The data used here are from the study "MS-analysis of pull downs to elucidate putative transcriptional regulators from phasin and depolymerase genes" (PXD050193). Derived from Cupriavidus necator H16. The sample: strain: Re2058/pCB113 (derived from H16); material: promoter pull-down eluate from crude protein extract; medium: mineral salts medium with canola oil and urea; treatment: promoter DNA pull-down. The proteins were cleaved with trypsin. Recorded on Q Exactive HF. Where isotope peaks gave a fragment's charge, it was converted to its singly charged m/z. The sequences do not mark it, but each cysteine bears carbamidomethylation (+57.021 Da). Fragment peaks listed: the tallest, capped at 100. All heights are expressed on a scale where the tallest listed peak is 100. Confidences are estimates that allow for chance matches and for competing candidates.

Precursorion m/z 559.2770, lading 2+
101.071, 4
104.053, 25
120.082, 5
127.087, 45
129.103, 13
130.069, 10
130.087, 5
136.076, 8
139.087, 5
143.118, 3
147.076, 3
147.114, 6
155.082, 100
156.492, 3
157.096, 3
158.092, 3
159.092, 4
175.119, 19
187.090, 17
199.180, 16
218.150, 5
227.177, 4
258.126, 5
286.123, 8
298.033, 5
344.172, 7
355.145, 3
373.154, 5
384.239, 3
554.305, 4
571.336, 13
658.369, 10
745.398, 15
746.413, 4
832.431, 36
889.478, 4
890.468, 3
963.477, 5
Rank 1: (+26)-AGMSSSPLWR (85%)
Mods: an acetaldehyde adduct on the N-terminus
Calculated monoisotopic mass: 1116.5386 Da
Mass error: +0.7 ppm
Intensity explained: 70%
Bonds covered: 6 of 9
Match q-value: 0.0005
Protein: Large ribosomal subunit protein uL4 (rplD, Q0K620)
Taxon: Cupriavidus necator
Precursor neutral mass: 1116.539 Da
Explained peaks: 175.119 (y1+), 571.336 (y4+), 658.369 (y5+), 745.398 (y6+), 832.431 (y7+), 963.477 (y8+), 155.082 (b2+), 286.123 (b3+), 373.154 (b4+), 158.092 (y1-NH3+), 344.172 (y2-NH3+), 554.305 (y4-NH3+), 355.145 (b4-H2O+), 127.087 (a2+), 258.126 (a3+), 104.053 (immonium M), 159.092 (immonium W)